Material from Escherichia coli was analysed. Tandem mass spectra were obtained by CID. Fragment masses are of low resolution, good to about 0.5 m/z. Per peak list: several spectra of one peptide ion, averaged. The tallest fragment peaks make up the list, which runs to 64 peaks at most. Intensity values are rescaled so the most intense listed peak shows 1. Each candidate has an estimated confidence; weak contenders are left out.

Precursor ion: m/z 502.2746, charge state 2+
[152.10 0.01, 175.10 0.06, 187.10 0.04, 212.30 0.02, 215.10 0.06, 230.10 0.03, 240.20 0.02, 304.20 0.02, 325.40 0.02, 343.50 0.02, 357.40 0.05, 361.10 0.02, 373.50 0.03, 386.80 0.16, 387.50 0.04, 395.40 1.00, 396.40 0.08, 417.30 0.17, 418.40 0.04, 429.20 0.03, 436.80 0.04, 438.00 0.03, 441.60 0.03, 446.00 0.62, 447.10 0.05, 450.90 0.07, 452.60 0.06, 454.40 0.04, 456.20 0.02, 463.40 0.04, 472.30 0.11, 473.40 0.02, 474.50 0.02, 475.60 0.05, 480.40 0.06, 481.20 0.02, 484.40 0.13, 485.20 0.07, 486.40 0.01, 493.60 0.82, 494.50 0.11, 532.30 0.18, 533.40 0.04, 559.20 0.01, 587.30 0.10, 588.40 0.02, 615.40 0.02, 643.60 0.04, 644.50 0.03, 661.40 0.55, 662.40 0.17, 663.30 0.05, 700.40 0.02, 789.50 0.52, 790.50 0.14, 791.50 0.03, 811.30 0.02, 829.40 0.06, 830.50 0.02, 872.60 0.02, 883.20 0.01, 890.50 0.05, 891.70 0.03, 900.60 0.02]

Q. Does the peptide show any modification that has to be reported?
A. No, nothing to report.

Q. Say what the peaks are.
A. y1 +R 175.10; y2 +E 304.20; y3 +I 417.30; y4 +D 532.30; y5 +E 661.40; y6 +K 789.50; y6++ 395.40; y7 +T 890.50; y7++ 446.00; b2 +IT 215.10; b4 +KE 472.30; b5 +D 587.30; b6 +I 700.40; b7 +E 829.40; a2 187.10; precursor-H2O++ 493.60; y3 isotope 418.40; b4 isotope 473.40; y4 isotope 533.40; b5 isotope 588.40; y5 isotope 662.40; y6 isotope 790.50; b7 isotope 830.50

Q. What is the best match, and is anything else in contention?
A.
1. ITKEDIER	very strong, 99%

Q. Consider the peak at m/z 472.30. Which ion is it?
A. m/z 472.30 is b4: the first 4 residues (ITKE), charge 1+.

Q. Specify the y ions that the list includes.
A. y1, y2, y3, y4, y5, y6 and y7.